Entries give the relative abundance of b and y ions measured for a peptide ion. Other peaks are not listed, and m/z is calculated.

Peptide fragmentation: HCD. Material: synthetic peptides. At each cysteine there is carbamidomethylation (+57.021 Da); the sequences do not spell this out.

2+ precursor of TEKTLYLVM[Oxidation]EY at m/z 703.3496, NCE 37
182.081(999) [y1+]
231.098(226) [b2+]
359.193(178) [b3+]
425.239(83) [b7++]
458.159(535) [y3+]
460.240(285) [b4+]
573.324(214) [b5+]
588.305(83) [y9++]
736.388(404) [b6+]
849.472(500) [b7+]
948.540(107) [b8+]

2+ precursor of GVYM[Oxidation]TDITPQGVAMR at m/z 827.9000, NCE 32
157.097(30) [b2+]
175.119(130) [y1+]
306.159(40) [y2+]
320.160(200) [b3+]
377.197(180) [y3+]
379.703(20) [y7++]
467.196(70) [b4+]
476.265(40) [y4+]
533.286(90) [y5+]
568.244(20) [b5+]
661.345(30) [y6+]
683.271(40) [b6+]
758.398(999) [y7+]
859.445(619) [y8+]
897.402(20) [b8+]
972.530(330) [y9+]
1087.556(340) [y10+]
1188.604(589) [y11+]
1335.640(60) [y12+]
1498.703(10) [y13+]

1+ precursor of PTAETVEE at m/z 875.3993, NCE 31
148.060(50) [y1+]
199.108(270) [b2+]
270.145(340) [b3+]
277.103(90) [y2+]
376.171(60) [y3+]
399.187(999) [b4+]
477.219(30) [y4+]
500.235(629) [b5+]
599.304(260) [b6+]
677.299(30) [y6+]
728.346(150) [b7+]

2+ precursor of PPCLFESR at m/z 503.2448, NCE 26
175.119(30) [y1+]
195.113(30) [b2+]
262.151(320) [y2+]
355.143(30) [b3+]
391.194(30) [y3+]
406.192(60) [y6++]
454.718(999) [y7++]
468.228(30) [b4+]
538.262(110) [y4+]
615.296(20) [b5+]
744.339(180) [b6+]
811.377(200) [y6+]
908.429(380) [y7+]

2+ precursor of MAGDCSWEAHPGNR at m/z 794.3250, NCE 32
175.119(60) [y1+]
203.085(80) [b2+]
260.106(30) [b3+]
289.162(20) [y2+]
346.183(60) [y3+]
375.133(80) [b4+]
443.236(999) [y4+]
483.731(20) [y8++]
527.247(20) [y9++]
535.164(20) [b5+]
580.295(260) [y5+]
607.262(90) [y10++]
651.332(290) [y6+]
664.775(30) [y11++]
693.286(80) [y12++]
728.805(90) [y13++]
780.375(210) [y7+]
808.275(10) [b7+]
937.318(20) [b8+]
966.454(190) [y8+]
1008.355(20) [b9+]
1053.486(190) [y9+]
1145.414(110) [b10+]
1213.517(100) [y10+]
1328.544(20) [y11+]
1385.565(90) [y12+]
1456.602(20) [y13+]

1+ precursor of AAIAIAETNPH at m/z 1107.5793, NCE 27
156.077(360) [y1+]
253.130(999) [y2+]
256.166(190) [b3+]
327.203(769) [b4+]
367.172(480) [y3+]
440.287(649) [b5+]
468.220(779) [y4+]
511.324(470) [b6+]
597.263(440) [y5+]
640.366(430) [b7+]
668.300(669) [y6+]
741.414(410) [b8+]
781.384(210) [y7+]
852.421(200) [y8+]
855.457(390) [b9+]
952.510(130) [b10+]
965.505(80) [y9+]

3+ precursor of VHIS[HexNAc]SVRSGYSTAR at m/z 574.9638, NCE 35
175.119(250) [y1+]
237.135(999) [b2+]
246.156(30) [y2+]
347.204(10) [y3+]
350.219(250) [b3+]
434.236(30) [y4+]
498.765(40) [y9++]
542.281(120) [y10++]
597.299(10) [y5+]
654.321(50) [y6+]
687.336(210) [y11++]
741.353(120) [y7+]
743.878(559) [y12++]
812.408(30) [y13++]

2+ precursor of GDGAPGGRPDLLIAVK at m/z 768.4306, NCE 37
147.113(909) [y1+]
173.056(130) [b2+]
230.077(609) [b3+]
246.181(380) [y2+]
301.114(549) [b4+]
317.218(360) [y3+]
430.302(80) [y4+]
553.783(200) [b12++]
610.325(70) [b13++]
618.377(70) [y12++]
656.471(50) [y6+]
668.311(120) [b8+]
682.406(150) [y14++]
880.391(430) [b10+]
993.475(360) [b11+]
1106.559(999) [b12+]
1219.643(260) [b13+]
1235.747(270) [y12+]
1290.680(500) [b14+]
1389.749(60) [b15+]

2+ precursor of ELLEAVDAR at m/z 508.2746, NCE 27
175.119(30) [y1+]
230.629(10) [y4++]
243.134(799) [b2+]
246.156(430) [y2+]
356.218(80) [b3+]
361.183(290) [y3+]
387.211(130) [y7++]
443.753(10) [y8++]
460.251(350) [y4+]
485.261(30) [b4+]
531.289(999) [y5+]
556.298(20) [b5+]
660.331(959) [y6+]
773.415(659) [y7+]